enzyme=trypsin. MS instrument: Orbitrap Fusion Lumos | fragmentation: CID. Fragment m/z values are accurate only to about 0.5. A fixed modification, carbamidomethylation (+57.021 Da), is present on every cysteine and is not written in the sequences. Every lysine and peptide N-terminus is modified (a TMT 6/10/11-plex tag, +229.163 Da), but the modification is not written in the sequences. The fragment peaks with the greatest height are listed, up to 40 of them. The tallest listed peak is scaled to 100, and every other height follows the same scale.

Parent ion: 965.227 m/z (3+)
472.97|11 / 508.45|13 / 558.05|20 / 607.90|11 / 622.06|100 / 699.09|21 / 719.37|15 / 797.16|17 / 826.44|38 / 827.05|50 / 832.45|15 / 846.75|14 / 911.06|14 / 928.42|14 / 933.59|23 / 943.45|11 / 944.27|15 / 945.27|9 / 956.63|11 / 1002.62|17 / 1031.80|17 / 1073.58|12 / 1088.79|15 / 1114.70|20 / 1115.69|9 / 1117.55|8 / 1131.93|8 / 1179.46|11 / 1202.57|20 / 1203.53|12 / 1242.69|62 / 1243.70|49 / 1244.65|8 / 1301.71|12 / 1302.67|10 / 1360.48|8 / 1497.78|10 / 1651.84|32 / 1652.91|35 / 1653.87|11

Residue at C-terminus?
It is arginine (R).

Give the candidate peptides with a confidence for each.
EKVEAVQPGPVVELQLSLSQER - 0.99

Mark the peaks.
- y6, 719.37
- y7, 832.45
- y9, 1073.58
- y10, 1202.57
- y11, 1301.71
- y13, 1497.78
- y15, 1651.84
- y15²⁺, 826.44
- b4²⁺, 472.97
- b5²⁺, 508.45
- b6, 1114.70
- b6²⁺, 558.05
- b7, 1242.69
- b7²⁺, 622.06
- b9²⁺, 699.09
- b11²⁺, 797.16
- b12²⁺, 846.75
- b13²⁺, 911.06
- b15²⁺, 1031.80
- b17²⁺, 1131.93
- b21²⁺, 1360.48
- y8-NH3, 943.45
- b6+i, 1115.69
- y10+i, 1203.53
- b7+i, 1243.70
- y11+i, 1302.67
- y15+i, 1652.91